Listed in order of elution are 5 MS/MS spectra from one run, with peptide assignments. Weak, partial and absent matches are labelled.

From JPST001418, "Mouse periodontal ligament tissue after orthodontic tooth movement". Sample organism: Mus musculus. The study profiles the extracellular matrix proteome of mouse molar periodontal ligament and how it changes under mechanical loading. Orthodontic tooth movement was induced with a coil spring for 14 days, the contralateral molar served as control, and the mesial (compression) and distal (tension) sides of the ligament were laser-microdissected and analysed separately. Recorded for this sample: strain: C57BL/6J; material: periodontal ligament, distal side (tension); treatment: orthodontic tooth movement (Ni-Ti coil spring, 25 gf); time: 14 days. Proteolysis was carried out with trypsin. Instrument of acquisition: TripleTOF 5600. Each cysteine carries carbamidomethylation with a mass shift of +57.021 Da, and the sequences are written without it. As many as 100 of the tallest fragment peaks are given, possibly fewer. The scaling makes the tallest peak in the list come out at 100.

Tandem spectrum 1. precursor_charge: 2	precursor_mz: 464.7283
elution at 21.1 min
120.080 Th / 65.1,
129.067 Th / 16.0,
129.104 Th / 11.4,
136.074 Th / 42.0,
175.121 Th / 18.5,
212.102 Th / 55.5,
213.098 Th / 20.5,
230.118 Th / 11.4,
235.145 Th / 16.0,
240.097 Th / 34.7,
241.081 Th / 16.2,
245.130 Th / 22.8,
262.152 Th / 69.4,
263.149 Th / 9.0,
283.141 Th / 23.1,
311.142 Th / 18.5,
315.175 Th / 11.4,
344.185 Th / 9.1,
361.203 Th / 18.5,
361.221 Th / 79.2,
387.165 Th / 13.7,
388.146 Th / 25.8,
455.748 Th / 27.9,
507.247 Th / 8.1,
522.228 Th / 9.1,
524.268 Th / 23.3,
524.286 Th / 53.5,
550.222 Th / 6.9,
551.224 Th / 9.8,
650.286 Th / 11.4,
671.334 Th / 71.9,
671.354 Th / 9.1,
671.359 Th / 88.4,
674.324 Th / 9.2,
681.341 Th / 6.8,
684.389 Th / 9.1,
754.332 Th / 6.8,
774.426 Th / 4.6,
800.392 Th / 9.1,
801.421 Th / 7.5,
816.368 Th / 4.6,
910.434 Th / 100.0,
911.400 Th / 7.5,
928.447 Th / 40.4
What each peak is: 120.080 is imm(F), 136.074 is imm(Y), 175.121 is y1, 230.118 is a2, 240.097 is b2-H2O, 241.081 is b2-NH3, 262.152 is y2, 311.142 is internal FY, 361.221 is y3, 387.165 is b3-H2O, 388.146 is b3-NH3, 524.286 is y4, 551.224 is b4-NH3, 650.286 is b5-NH3, 671.354 is y5, 754.332 is b6, 800.392 is y6
Best candidate: QEFYVSR
How sure: almost certain
Not ruled out: none
Modified residues: none
Precursor mass error: -3.2 ppm
From protein: Collagen alpha-1(XII) chain (Col12a1, Q60847)
Taxon: Mus musculus
Precursor neutral mass: 927.442 Da

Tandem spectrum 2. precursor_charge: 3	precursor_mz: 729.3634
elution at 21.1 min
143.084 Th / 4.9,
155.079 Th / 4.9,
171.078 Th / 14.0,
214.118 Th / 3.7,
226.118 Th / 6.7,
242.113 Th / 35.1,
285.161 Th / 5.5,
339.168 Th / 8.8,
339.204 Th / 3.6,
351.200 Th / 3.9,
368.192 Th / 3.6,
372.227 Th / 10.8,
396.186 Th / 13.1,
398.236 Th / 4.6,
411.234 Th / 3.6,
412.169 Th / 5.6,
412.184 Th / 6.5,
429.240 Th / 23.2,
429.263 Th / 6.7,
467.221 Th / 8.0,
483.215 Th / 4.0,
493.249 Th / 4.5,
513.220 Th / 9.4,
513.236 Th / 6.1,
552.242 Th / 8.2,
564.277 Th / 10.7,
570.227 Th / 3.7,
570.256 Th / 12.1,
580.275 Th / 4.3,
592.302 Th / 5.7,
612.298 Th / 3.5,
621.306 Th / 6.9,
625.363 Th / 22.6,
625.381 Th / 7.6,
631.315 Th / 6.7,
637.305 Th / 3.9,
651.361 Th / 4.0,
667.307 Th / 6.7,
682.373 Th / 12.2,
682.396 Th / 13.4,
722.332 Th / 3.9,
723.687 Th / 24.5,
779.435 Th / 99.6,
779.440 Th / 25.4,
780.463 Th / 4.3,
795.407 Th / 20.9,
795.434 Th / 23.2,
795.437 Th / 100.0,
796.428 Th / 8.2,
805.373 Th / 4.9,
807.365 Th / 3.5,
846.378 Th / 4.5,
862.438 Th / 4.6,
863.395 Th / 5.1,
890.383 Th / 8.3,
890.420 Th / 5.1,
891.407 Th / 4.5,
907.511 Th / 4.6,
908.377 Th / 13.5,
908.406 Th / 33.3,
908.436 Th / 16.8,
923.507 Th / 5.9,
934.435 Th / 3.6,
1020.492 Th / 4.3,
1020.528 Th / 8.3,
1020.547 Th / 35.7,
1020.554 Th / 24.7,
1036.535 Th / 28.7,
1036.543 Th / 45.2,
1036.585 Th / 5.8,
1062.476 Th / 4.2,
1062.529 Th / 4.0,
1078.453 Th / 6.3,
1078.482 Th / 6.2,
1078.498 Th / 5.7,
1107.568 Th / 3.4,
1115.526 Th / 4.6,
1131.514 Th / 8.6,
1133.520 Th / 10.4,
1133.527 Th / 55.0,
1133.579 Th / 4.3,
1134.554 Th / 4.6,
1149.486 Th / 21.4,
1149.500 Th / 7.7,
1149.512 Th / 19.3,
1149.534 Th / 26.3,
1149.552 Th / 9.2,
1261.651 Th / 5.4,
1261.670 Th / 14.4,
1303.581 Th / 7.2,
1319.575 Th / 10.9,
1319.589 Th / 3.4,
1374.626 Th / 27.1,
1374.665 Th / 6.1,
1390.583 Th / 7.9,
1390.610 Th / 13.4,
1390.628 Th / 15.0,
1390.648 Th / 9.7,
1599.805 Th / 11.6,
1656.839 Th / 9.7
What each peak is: none made
Best candidate: no reliable match
Precursor neutral mass: 2185.068 Da

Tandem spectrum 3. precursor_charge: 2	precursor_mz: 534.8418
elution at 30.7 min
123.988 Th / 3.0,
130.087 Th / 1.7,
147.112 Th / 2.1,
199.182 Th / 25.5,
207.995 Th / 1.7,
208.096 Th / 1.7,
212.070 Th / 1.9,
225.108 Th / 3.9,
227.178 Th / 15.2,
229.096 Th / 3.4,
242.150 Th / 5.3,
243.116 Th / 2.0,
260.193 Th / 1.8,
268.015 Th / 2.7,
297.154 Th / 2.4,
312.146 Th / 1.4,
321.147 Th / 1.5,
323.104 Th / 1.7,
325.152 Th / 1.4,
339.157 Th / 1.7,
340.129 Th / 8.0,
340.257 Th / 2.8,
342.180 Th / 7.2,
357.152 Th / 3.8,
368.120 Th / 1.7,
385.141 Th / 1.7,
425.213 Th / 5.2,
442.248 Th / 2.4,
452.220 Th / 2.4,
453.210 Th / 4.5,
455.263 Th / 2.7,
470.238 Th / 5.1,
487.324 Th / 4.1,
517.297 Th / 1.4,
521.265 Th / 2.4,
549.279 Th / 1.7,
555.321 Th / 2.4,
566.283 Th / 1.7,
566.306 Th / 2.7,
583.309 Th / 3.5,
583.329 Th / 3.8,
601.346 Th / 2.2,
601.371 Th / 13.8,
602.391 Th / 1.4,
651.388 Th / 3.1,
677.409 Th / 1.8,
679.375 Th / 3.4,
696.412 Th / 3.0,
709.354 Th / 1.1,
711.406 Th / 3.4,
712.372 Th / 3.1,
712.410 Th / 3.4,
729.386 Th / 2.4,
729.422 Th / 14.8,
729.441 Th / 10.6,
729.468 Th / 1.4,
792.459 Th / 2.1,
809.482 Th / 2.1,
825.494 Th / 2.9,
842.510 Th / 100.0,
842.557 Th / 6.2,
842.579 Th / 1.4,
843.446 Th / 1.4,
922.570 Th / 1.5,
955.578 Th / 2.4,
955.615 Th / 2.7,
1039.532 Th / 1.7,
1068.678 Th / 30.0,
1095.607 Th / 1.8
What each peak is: none made
Best candidate: no peptide assigned
Precursor neutral mass: 1067.669 Da

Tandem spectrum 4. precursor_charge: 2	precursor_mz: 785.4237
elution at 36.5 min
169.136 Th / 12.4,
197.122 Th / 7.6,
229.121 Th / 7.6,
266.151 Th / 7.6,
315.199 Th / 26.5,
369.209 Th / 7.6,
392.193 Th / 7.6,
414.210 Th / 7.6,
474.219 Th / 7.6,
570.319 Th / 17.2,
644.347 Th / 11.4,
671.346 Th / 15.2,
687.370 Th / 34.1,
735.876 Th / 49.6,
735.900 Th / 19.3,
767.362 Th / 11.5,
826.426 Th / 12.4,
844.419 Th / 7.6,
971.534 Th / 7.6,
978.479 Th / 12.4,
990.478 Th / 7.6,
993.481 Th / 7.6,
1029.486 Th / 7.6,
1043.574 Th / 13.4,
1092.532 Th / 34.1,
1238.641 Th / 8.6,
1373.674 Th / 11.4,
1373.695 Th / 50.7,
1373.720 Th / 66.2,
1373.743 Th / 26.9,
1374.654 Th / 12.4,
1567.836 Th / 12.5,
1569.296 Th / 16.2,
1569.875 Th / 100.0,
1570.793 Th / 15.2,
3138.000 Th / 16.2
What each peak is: none made
Best candidate: no confident match
Precursor neutral mass: 1568.833 Da

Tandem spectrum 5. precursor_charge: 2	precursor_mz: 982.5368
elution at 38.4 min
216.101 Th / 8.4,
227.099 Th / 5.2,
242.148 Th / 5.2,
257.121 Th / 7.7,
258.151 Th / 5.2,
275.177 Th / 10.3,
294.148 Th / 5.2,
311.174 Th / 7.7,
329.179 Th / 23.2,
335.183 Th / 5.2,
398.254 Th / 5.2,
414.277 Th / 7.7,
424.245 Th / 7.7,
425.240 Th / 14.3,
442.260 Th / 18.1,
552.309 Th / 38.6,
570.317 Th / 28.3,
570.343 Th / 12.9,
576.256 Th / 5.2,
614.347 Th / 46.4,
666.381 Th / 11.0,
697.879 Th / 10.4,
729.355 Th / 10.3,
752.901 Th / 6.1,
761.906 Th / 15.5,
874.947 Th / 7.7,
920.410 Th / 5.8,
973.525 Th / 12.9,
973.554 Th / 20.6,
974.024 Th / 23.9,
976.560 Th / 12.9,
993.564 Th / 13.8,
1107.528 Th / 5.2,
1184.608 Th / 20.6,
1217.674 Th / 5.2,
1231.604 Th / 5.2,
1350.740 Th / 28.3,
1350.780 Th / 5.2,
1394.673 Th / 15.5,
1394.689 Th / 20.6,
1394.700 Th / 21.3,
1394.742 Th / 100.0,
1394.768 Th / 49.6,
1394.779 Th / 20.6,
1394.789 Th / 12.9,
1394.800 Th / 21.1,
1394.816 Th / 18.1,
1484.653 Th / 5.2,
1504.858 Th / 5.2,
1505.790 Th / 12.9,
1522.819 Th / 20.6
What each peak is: none made
Best candidate: not identified
Precursor neutral mass: 1963.059 Da